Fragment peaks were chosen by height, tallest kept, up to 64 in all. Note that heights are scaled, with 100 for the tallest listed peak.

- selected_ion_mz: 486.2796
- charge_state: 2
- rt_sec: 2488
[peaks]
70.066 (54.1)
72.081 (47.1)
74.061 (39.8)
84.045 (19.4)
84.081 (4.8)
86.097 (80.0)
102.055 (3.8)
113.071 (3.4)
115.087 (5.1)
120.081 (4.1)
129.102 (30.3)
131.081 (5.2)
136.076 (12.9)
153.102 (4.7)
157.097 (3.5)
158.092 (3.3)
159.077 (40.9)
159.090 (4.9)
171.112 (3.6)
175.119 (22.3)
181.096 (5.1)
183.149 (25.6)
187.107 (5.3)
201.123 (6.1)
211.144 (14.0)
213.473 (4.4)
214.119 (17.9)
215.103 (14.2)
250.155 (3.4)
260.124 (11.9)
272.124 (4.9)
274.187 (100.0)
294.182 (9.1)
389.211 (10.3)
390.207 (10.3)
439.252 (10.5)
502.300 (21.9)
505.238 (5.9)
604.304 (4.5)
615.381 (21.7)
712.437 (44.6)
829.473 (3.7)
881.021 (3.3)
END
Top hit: TGTPLIDVR 75%; alternatively SATPLIDVR 20%
The evidence is split between these peptides.
Observed mass: 970.545 Da
Fragment annotation (top candidate): 70.066 (imm(P)); 72.081 (imm(V)); 74.061 (a1); 86.097 (imm(L/I)); 131.081 (a2); 158.092 (y1-NH3); 159.077 (b2); 175.119 (y1); 183.149 (internal PL-CO); 187.107 (internal DV-CO); 211.144 (internal PL); 215.103 (internal DV); 260.124 (b3); 274.187 (y2); 389.211 (y3); 439.252 (internal PLID); 502.300 (y4); 615.381 (y5); 712.437 (y6)

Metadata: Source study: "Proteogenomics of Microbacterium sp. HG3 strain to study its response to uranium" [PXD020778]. organism=Microbacterium sp. The sample: strain: HG3. Protease used: trypsin. Instrument for these spectra: Q Exactive HF.